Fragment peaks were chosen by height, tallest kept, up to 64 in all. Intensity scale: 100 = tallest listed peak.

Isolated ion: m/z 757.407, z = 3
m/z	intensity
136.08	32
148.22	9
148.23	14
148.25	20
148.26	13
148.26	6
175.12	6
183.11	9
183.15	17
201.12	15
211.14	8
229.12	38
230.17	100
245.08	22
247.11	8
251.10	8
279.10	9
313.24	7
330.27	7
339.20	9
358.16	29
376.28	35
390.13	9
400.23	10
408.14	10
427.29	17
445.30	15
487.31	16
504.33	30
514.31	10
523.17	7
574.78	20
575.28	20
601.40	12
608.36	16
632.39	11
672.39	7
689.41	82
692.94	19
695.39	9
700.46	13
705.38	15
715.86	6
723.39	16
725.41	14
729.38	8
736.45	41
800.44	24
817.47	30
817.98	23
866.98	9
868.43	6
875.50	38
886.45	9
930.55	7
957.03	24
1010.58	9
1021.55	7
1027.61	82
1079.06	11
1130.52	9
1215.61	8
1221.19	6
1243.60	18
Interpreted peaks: 376.28 y1 +K(tmt) | 504.33 y2 +Q | 632.39 y3 +Q | 689.41 y4 +G | 817.47 y5 +Q | 930.55 y6 +I | 1027.61 y7 +P | 514.31 y7++ | 692.94 y8++ +K(tmt) | 736.45 y9++ +S | 817.98 y10++ +Y | 875.50 y11++ +D | 957.03 y12++ +Y | 1021.55 y13++ +E | 1079.06 y14++ +D | 229.12 b2 +ID | 358.16 b3 +E | 1243.60 b8 | 487.31 y2-NH3 | 672.39 y4-NH3 | 800.44 y5-NH3 | 1010.58 y7-NH3 | 866.98 y11-NH3++ | 201.12 a2 | 1215.61 a8 | 183.15 internal PI-CO | 211.14 internal PI | 245.08 internal DE | 251.10 internal YS | 279.10 internal YD | 339.20 internal PIQ | 390.13 internal DEY-H2O | 408.14 internal DEY | 427.29 internal SK(tmt)-H2O | 445.30 internal SK(tmt) | 523.17 internal DEYD | 608.36 internal YSK(tmt) | 723.39 internal DYSK(tmt) | 136.08 imm Y | 230.17 intact tag
Call: IDEYDYSK(tmt)PIQGQQK(tmt)
Estimated confidence: 99%
Molecular formula: C96[13C]8H162N22[15N]2O32
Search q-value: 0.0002
Taxon: Felis catus

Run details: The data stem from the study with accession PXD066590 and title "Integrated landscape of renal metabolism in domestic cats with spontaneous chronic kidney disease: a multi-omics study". Derived from Felis catus. Sample conditions: material: kidney cortex. Digest: trypsin. Instrument of acquisition: Orbitrap Fusion Lumos.